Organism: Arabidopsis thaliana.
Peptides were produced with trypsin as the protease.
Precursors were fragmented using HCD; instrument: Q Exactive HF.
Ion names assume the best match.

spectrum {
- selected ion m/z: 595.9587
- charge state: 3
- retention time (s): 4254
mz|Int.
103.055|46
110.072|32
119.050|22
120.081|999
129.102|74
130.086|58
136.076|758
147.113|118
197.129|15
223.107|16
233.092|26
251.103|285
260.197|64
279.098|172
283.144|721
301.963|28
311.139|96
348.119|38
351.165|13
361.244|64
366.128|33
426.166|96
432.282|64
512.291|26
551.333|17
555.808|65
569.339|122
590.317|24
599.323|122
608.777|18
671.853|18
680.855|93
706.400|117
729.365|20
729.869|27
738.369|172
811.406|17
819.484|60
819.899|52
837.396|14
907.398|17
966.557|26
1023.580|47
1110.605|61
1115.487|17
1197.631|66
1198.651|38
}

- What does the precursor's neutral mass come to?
  Result 1784.854 Da; calc: (m/z − 1.00728) × 3.

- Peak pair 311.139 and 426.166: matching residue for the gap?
  It works out to 115.027, which fits aspartate (D) (residue mass 115.027).

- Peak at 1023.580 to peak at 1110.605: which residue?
  The two peaks differ by 87.025; this matches serine (S), residue mass 87.032.

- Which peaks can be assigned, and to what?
  147.113 y1 +K, 260.197 y2 +I, 361.244 y3 +T, 432.282 y4 +A, 569.339 y5 +H, 706.400 y6 +H, 819.484 y7 +L, 966.557 y8 +F, 1023.580 y9 +G, 512.291 y9++, 1110.605 y10 +S, 555.808 y10++, 1197.631 y11 +S, 599.323 y11++, 680.855 y12++ +Y, 738.369 y13++ +D, 819.899 y14++ +Y, 311.139 b2 +FY, 426.166 b3 +D, 129.102 y1-H2O, 130.086 y1-NH3, 551.333 y5-H2O, 590.317 y11-H2O++, 671.853 y12-H2O++, 729.365 y13-H2O++, 283.144 a2, 223.107 internal YS-CO, 233.092 internal YS-H2O, 251.103 internal YS, 279.098 internal YD, 348.119 internal DYS-H2O, 366.128 internal DYS, 110.072 Imm-H, 120.081 Imm-F, 136.076 Imm-Y, 729.869 y13-H2O++ iso1

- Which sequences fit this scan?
  - FYDYSSGFLHHATIK, probability 0.99